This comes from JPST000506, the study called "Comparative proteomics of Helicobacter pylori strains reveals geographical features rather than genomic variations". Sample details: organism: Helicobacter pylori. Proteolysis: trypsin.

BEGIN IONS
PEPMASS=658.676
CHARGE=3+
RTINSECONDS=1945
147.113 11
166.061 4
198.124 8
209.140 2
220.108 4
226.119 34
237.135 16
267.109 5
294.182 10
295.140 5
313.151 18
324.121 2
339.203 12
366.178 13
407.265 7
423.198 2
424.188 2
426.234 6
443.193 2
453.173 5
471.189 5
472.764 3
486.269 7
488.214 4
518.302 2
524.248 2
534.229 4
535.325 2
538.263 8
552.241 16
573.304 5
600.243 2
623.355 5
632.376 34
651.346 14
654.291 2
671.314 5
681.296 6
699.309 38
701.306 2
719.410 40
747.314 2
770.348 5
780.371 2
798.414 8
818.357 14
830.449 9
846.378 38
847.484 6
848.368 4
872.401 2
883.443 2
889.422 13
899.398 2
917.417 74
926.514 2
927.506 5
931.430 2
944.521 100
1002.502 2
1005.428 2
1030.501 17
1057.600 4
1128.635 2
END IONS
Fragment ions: 147.113 [y1 +K] | 294.182 [y2 +F] | 407.265 [y3 +L] | 535.325 [y4 +Q] | 632.376 [y5 +P] | 719.410 [y6 +S] | 944.521 [y8 +PQ] | 472.764 [y8^2] | 1057.600 [y9 +L] | 1128.635 [y10 +A] | 237.135 [b2 +VH] | 366.178 [b3 +E] | 423.198 [b4 +G] | 552.241 [b5 +E] | 699.309 [b6 +F] | 846.378 [b7 +F] | 917.417 [b8 +A] | 1030.501 [b9 +L] | 518.302 [y4-NH3] | 830.449 [y7-NH3] | 926.514 [y8-H2O] | 534.229 [b5-H2O] | 681.296 [b6-H2O] | 899.398 [b8-H2O] | 209.140 [a2] | 524.248 [a5] | 671.314 [a6] | 889.422 [a8] | 1002.502 [a9] | 198.124 [internal PQ-CO] | 226.119 [internal PQ] | 267.109 [internal HE] | 295.140 [internal FF] | 313.151 [internal PQS] | 339.203 [internal LPQ] | 424.188 [internal EFF] | 426.234 [internal LPQS] | 453.173 [internal HEGE] | 486.269 [internal PQLF] | 538.263 [internal PQSPQ] | 651.346 [internal PQSPQL]
What it could be:
#1 VHEGEFFALPQSPQLFK (almost certain, 99%)
Modifications: none
Share of listed intensity explained: 87%
Backbone bonds with an ion: 14 of 16
Source protein: Aspartate--tRNA(Asp/Asn) ligase (aspS, P56459)
Measured neutral mass: 1973.006 Da
Order not fixed by the main ion series: V1-H2, P10-Q11